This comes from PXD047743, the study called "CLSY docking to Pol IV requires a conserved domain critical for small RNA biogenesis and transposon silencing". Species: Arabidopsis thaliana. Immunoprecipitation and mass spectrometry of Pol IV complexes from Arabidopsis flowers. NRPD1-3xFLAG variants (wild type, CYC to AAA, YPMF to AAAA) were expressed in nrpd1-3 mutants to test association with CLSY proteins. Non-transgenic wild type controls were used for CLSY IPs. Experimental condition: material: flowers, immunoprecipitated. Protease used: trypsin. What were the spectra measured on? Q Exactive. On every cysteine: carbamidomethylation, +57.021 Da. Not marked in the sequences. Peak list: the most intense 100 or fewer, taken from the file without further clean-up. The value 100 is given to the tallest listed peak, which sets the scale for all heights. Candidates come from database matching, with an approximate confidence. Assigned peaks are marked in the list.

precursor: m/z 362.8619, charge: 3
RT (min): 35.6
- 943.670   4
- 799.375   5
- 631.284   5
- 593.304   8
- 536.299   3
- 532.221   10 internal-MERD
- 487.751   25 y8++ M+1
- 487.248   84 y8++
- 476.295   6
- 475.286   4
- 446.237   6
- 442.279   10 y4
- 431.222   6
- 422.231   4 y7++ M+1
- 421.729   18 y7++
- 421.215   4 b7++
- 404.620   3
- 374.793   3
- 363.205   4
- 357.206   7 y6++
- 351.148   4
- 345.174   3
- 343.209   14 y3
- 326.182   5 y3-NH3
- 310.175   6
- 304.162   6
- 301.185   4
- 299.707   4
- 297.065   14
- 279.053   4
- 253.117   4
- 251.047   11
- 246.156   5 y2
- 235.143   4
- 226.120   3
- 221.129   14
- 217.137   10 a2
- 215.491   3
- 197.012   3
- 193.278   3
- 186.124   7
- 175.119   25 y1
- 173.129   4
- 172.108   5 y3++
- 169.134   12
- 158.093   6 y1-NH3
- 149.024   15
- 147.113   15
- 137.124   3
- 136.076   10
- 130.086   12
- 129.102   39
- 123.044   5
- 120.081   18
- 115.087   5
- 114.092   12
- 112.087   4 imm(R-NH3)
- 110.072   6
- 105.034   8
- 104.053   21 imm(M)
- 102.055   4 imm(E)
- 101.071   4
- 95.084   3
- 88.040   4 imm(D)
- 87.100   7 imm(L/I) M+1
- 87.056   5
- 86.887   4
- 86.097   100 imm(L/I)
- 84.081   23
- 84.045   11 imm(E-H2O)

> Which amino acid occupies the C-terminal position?
The residue is arginine (R).

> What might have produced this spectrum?
* IMERDVPAR, near certain

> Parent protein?
EMB2765 (AXX17_At2g35650, A0A178VV92), residues 930 to 938; number of other genes with the same peptide: 4.

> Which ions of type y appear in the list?
y1, y2, y3, y4, y6, y7 and y8.

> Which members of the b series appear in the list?
b7.